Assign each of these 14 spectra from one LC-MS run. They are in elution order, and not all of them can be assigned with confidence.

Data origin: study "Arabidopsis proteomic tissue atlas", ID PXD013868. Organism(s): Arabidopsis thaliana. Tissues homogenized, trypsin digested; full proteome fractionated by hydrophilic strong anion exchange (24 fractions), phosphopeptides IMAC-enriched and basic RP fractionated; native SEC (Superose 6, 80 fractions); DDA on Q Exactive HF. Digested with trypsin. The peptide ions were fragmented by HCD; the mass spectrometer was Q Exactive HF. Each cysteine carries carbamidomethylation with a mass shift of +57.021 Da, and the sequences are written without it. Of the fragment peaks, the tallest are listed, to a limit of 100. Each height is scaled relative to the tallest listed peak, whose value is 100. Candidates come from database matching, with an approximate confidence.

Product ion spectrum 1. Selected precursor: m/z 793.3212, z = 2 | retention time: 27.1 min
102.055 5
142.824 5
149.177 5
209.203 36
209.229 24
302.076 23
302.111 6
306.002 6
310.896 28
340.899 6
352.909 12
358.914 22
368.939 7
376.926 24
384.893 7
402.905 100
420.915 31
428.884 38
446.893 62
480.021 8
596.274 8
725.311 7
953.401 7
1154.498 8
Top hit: GDEESNDLESM[+15.9949]SQK isolated at M+1 (60%)
Precursor neutral mass: 1584.628 Da (M+1 peak)
Marked peaks: 596.274 -> y5, 1154.498 -> y10, 725.311 -> y6, 102.055 -> immonium E

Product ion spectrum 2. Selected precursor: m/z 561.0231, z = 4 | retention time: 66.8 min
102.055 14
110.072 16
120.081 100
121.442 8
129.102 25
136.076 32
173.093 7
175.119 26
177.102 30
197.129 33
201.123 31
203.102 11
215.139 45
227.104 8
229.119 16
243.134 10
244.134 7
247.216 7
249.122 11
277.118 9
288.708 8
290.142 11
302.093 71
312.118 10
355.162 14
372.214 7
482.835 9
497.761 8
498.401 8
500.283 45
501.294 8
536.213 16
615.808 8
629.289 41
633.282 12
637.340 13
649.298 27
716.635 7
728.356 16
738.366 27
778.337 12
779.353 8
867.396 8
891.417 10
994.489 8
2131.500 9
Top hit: KQENEVVDM[+15.9949]GVEEVHPLDR isolated at M+2 (90%)
Molecular formula: C93H151N27O35S; Calculated mass: 2238.0587 Da; Backbone bonds with an ion: 7 of 18; Precursor neutral mass: 2240.063 Da (M+2 peak)
Marked peaks: 120.081 -> b2-18^2, 500.283 -> y4, 629.289 -> b5, 175.119 -> y1, 110.072 -> immonium H, 728.356 -> b6, 102.055 -> immonium E, 637.340 -> y5, 290.142 -> y2, 994.489 -> y8, 497.761 -> y8^2

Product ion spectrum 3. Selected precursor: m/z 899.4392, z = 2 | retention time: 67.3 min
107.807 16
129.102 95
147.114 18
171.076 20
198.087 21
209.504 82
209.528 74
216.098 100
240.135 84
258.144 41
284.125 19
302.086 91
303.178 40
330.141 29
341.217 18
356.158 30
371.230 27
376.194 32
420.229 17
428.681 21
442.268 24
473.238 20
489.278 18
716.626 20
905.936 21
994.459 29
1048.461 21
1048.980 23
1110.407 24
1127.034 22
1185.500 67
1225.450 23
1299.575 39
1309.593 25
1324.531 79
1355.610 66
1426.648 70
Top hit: EKLAGLYESEQEWSK isolated at M+1 (90%)
Molecular formula: C80H121N19O28; Calculated mass: 1795.8628 Da; Backbone bonds with an ion: 6 of 14; Precursor neutral mass: 1796.864 Da (M+1 peak)
Marked peaks: 129.102 -> y1-18, 240.135 -> b2-18, 1426.648 -> y12, 1185.500 -> y9, 1355.610 -> y11, 258.144 -> b2, 371.230 -> b3, 442.268 -> b4, 147.114 -> y1, 420.229 -> y3

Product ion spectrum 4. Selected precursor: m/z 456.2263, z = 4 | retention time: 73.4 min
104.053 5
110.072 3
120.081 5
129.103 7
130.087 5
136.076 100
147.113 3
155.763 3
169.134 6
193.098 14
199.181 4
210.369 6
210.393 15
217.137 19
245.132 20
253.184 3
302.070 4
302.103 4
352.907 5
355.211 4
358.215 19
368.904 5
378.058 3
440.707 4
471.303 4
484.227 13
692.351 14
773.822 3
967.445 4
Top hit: IMLLYGYSGMAEHAHK isolated at M+1 (99%)
Molecular formula: C82H125N21O22S2; Calculated mass: 1819.8749 Da; Backbone bonds with an ion: 8 of 15; Precursor neutral mass: 1820.876 Da (M+1 peak)
Marked peaks: 136.076 -> immonium Y, 245.132 -> b2, 217.137 -> a2, 358.215 -> b3, 692.351 -> y6, 484.227 -> y9^2, 129.103 -> y1-18, 104.053 -> immonium M, 130.087 -> y1-17, 967.445 -> y9, 355.211 -> y3, 440.707 -> y8^2, 471.303 -> b4, 147.113 -> y1, 110.072 -> immonium H

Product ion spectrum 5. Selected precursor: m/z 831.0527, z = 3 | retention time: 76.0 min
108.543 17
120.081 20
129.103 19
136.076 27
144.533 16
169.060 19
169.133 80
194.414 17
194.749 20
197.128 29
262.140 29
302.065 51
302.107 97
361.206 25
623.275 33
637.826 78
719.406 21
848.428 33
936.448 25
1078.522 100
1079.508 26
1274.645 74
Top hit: ETRNDDAGEEVLKNYHVEEDK isolated at M+1 (55%)
Precursor neutral mass: 2490.136 Da (M+1 peak)
Marked peaks: 637.826 -> y10^2, 1274.645 -> y10, 262.140 -> y2, 136.076 -> immonium Y, 936.448 -> b16^2, 129.103 -> y1-18

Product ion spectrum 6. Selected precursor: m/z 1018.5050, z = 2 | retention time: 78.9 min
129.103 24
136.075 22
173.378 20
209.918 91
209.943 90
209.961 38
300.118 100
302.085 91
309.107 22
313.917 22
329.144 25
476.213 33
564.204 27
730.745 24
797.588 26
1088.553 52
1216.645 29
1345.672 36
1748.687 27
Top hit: VNDFVDEKVDEVAGTELR isolated at M+1 (90%)
Molecular formula: C87H139N23O33; Calculated mass: 2033.9906 Da; Backbone bonds with an ion: 4 of 17; Precursor neutral mass: 2034.995 Da (M+1 peak)
Marked peaks: 1088.553 -> y10, 476.213 -> b4, 1216.645 -> y11, 329.144 -> b3

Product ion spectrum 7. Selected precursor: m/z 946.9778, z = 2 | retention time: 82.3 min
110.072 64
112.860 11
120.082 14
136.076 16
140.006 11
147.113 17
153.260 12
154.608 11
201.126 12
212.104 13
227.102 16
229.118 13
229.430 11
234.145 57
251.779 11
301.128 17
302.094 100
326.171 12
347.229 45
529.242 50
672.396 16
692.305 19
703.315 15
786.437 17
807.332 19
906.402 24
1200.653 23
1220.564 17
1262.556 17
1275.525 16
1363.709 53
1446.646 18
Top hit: DLYHYDVSINPEVISK isolated at M+1 (99%)
Molecular formula: C86H130N20O28; Calculated mass: 1890.9363 Da; Backbone bonds with an ion: 11 of 15; Precursor neutral mass: 1891.941 Da (M+1 peak)
Marked peaks: 110.072 -> immonium H, 234.145 -> y2, 1363.709 -> y12, 529.242 -> b4, 347.229 -> y3, 906.402 -> b7, 1200.653 -> y11, 692.305 -> b5, 807.332 -> b6, 1446.646 -> b12, 301.128 -> internal YH, 786.437 -> y7, 1220.564 -> b10, 147.113 -> y1, 227.102 -> internal PE, 136.076 -> immonium Y, 672.396 -> y6, 229.118 -> b2, 212.104 -> internal NP, 326.171 -> internal PEV, 201.126 -> a2

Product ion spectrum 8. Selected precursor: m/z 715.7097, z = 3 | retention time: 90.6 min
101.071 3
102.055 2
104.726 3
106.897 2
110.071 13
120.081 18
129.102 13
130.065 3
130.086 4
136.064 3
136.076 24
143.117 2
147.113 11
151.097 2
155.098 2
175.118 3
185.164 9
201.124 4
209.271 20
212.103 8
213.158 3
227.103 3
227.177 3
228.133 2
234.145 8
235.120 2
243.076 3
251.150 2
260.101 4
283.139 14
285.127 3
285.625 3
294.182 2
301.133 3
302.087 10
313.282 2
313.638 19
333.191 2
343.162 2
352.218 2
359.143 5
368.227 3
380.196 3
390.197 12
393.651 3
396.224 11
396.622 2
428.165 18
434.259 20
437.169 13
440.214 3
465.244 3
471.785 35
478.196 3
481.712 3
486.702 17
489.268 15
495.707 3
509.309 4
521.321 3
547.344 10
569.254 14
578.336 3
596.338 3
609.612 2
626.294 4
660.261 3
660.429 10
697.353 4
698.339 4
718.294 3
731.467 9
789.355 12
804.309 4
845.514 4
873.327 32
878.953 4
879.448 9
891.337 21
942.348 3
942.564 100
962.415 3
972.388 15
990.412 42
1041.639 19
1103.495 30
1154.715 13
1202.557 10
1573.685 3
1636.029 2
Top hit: HTFNCGSSVIVPNALISLSK isolated at M+1 (99%)
Molecular formula: C94H154N26O29S; Calculated mass: 2143.1096 Da; Backbone bonds with an ion: 14 of 19; Precursor neutral mass: 2144.107 Da (M+1 peak)
Marked peaks: 942.564 -> y9, 990.412 -> b9, 471.785 -> y9^2, 873.327 -> b8-18, 1103.495 -> b10, 891.337 -> b8, 434.259 -> y4, 1041.639 -> y10, 120.081 -> immonium F, 486.702 -> b9-18^2, 972.388 -> b9-18, 283.139 -> internal PNA, 110.071 -> immonium H, 437.169 -> b8-18^2, 1154.715 -> y11, 129.102 -> y1-18, 147.113 -> y1, 396.224 -> internal PNAL, 1202.557 -> b11, 547.344 -> y5, 660.429 -> y6, 185.164 -> internal VI-28, 731.467 -> y7, 234.145 -> y2, 212.103 -> internal PN, 359.143 -> b6^2, 845.514 -> y8, 509.309 -> internal PNALI, 201.124 -> internal IS, 804.309 -> b7, 130.086 -> y1-17, 698.339 -> b13-18^2, 495.707 -> b9^2, 660.261 -> b5, 213.158 -> internal VI, 962.415 -> a9, 521.321 -> y10^2, 393.651 -> b7-18^2, 596.338 -> internal PNALIS, 227.177 -> internal LI

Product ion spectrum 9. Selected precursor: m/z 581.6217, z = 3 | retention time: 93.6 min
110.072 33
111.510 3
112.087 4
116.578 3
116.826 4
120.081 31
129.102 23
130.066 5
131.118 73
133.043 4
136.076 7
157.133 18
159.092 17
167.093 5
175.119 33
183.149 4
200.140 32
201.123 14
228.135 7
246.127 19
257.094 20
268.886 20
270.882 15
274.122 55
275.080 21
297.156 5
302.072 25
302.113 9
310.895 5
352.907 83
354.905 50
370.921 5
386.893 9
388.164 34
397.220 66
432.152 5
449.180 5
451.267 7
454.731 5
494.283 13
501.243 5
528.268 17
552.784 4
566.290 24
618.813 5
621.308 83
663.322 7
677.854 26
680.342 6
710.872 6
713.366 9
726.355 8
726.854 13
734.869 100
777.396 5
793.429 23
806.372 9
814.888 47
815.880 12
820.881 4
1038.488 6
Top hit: LCNIWFDIGEYRR isolated at M+1 (99%)
Molecular formula: C79H116N22O21S; Calculated mass: 1740.8406 Da; Backbone bonds with an ion: 10 of 12; Species: Arabidopsis thaliana; Precursor neutral mass: 1741.843 Da (M+1 peak)
Marked peaks: 734.869 -> y11^2, 621.308 -> y9^2, 397.220 -> y6^2, 274.122 -> b2, 814.888 -> y12^2, 388.164 -> b3, 175.119 -> y1, 200.140 -> internal NI-28, 120.081 -> immonium F, 677.854 -> y10^2, 793.429 -> y6, 275.080 -> internal CN, 246.127 -> a2, 528.268 -> y8^2, 159.092 -> immonium W, 726.854 -> y11-17^2 iso1, 494.283 -> y3, 806.372 -> y12-17^2, 726.355 -> y11-17^2, 136.076 -> immonium Y, 228.135 -> internal NI, 663.322 -> y5-17, 680.342 -> y5, 1038.488 -> y8-17, 449.180 -> internal WFD, 501.243 -> b4, 454.731 -> y7^2, 112.087 -> immonium R-17, 133.043 -> immonium C(cam)

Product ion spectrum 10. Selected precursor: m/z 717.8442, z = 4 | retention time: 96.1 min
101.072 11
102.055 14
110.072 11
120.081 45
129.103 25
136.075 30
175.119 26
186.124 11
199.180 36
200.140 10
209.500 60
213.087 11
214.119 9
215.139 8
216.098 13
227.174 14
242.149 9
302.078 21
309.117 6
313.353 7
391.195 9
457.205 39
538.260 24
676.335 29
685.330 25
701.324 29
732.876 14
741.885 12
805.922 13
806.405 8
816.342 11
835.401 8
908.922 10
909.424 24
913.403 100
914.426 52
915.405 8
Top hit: EKGNTM[+15.9949]IDHLLTLQESQPDYFTDR isolated at M+1 (85%)
Molecular formula: C123H191N33O44S; Calculated mass: 2866.3443 Da; Backbone bonds with an ion: 9 of 23; Precursor neutral mass: 2867.348 Da (M+1 peak)
Marked peaks: 913.403 -> y7, 120.081 -> immonium F, 457.205 -> y7^2, 199.180 -> internal LL-28, 136.075 -> immonium Y, 676.335 -> b12-18^2, 701.324 -> y5, 175.119 -> y1, 685.330 -> y23^4, 538.260 -> y4, 227.174 -> internal LL, 732.876 -> b13-18^2, 102.055 -> a1, 216.098 -> internal NT, 805.922 -> b14^2, 741.885 -> b13^2, 213.087 -> internal PD, 816.342 -> y6, 186.124 -> internal KG, 101.072 -> immonium Q, 110.072 -> immonium H, 391.195 -> y3, 242.149 -> internal LQ, 215.139 -> internal LT

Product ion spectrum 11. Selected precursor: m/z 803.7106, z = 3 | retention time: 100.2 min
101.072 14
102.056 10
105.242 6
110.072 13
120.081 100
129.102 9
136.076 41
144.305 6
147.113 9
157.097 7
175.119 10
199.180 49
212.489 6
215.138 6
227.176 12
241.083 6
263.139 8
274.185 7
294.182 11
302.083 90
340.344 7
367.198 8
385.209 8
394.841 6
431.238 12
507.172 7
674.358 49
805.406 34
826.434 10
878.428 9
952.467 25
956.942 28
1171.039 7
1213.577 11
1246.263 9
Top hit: LLQGCTETYENFFMGSVHFK isolated at M+1 (90%)
Molecular formula: C109H158N26O32S2; Calculated mass: 2407.0977 Da; Backbone bonds with an ion: 8 of 19; Precursor neutral mass: 2408.110 Da (M+1 peak)
Marked peaks: 120.081 -> immonium F, 674.358 -> y6, 199.180 -> a2, 136.076 -> immonium Y, 805.406 -> y7, 952.467 -> y8, 101.072 -> immonium Q, 110.072 -> immonium H, 227.176 -> b2, 431.238 -> y3, 294.182 -> y2, 1213.577 -> y10, 102.056 -> immonium E, 129.102 -> y1-18, 147.113 -> y1

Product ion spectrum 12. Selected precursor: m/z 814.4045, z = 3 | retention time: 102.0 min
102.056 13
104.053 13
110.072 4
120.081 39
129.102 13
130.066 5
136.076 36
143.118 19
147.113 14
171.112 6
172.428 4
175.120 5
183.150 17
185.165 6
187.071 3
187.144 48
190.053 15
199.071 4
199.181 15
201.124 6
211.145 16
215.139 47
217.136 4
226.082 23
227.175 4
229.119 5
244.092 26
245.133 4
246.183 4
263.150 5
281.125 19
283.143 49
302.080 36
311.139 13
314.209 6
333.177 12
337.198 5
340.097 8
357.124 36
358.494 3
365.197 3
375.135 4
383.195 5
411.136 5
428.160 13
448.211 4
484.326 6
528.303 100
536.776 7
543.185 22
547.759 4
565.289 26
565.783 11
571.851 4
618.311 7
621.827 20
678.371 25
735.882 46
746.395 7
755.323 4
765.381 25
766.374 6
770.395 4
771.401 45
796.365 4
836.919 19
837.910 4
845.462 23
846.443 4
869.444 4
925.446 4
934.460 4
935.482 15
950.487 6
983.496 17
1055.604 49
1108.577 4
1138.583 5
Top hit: GHSSRENMADLLGHGIFAVDGEK isolated at M+1 (85%); alternatively GHSSREN[+0.9840]MADLLGHGIFAVDGEK (5%)
The extra dalton could be deamidation or an isotope peak.
Molecular formula: C103H162N32O35S; Calculated mass: 2439.1601 Da; Backbone bonds with an ion: 13 of 22; Precursor neutral mass: 2440.192 Da (M+1 peak)
Marked peaks (best match): 735.882 -> y14^2, 771.401 -> y15^2, 120.081 -> immonium F, 357.124 -> internal ENM-18, 565.289 -> y11^2, 765.381 -> y7, 678.371 -> y13^2, 621.827 -> y12^2, 836.919 -> y16^2, 935.482 -> y9, 147.113 -> y1, 102.056 -> immonium E, 104.053 -> immonium M, 129.102 -> y1-18, 333.177 -> y3, 536.776 -> y10^2, 618.311 -> y6, 130.066 -> y2-17^2, 383.195 -> y7^2, 375.135 -> internal ENM, 448.211 -> y4, 110.072 -> immonium H, 365.197 -> internal LGHG

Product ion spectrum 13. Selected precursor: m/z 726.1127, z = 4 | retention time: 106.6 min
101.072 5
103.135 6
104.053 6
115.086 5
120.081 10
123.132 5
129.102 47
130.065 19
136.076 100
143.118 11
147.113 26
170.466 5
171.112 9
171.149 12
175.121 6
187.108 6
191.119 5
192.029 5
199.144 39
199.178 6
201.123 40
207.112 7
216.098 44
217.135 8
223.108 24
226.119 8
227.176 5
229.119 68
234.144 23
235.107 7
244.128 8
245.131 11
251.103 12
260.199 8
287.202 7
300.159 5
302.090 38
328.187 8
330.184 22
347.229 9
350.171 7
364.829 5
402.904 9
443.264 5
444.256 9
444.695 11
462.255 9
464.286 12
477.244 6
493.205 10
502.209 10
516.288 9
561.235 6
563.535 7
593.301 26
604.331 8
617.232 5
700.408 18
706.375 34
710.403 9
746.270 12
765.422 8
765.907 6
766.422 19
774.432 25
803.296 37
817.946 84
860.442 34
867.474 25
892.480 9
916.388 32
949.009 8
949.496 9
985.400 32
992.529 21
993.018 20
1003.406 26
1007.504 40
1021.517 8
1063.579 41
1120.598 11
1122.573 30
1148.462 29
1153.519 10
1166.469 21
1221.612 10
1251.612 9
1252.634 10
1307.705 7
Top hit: SGGHDYEGLSYVSQIDKPFILMDLSK isolated at M+2 (99%)
Molecular formula: C130H199N31O42S; Calculated mass: 2898.4110 Da; Backbone bonds with an ion: 16 of 25; Precursor neutral mass: 2900.422 Da (M+2 peak)
Marked peaks: 136.076 -> immonium Y, 817.946 -> y14^2, 229.119 -> internal ID, 129.102 -> y1-18, 216.098 -> internal SQ, 1063.579 -> y9, 201.123 -> internal LS, 803.296 -> b8, 706.375 -> y6, 916.388 -> b9, 985.400 -> b10-18, 1148.462 -> b11-18, 147.113 -> y1, 1003.406 -> b10, 593.301 -> y5, 867.474 -> y15^2, 774.432 -> y13^2, 223.108 -> internal SY-28, 234.144 -> y2, 1166.469 -> b11, 992.529 -> y17^2, 251.103 -> internal SY, 746.270 -> b7, 245.131 -> internal LM, 143.118 -> internal GL-28, 120.081 -> immonium F, 493.205 -> b10-18^2, 502.209 -> b10^2, 462.255 -> y4, 949.496 -> y8-17, 710.403 -> y12^2, 171.112 -> internal GL, 347.229 -> y3, 217.135 -> internal LM-28, 765.422 -> y13-18^2, 949.009 -> y16^2, 244.128 -> internal DK, 350.171 -> internal SYV, 187.108 -> internal VS, 765.907 -> y13-17^2, 104.053 -> immonium M, 227.176 -> internal IL, 617.232 -> b6, 101.072 -> immonium Q

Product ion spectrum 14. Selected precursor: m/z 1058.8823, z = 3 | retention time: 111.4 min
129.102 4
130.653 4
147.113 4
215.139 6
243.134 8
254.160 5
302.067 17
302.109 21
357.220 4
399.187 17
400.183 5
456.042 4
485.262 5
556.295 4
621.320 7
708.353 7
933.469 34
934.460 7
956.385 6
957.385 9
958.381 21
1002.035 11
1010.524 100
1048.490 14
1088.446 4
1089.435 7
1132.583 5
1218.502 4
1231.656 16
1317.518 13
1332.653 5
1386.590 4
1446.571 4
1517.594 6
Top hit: TLFDKIN[+0.9840]GIEVPSVDLVNGLDPQSPYDVK isolated at M+1 (90%)
Molecular formula: C143H225N33O48; Calculated mass: 3172.6180 Da; Backbone bonds with an ion: 9 of 28; Precursor neutral mass: 3173.625 Da (M+1 peak)
Marked peaks: 933.469 -> y8, 399.187 -> internal PSVD, 1231.656 -> b11, 1048.490 -> y9, 621.320 -> y5, 708.353 -> y6, 215.139 -> b2, 1132.583 -> b10, 1332.653 -> y12, 400.183 -> internal NGLD, 129.102 -> y1-18, 147.113 -> y1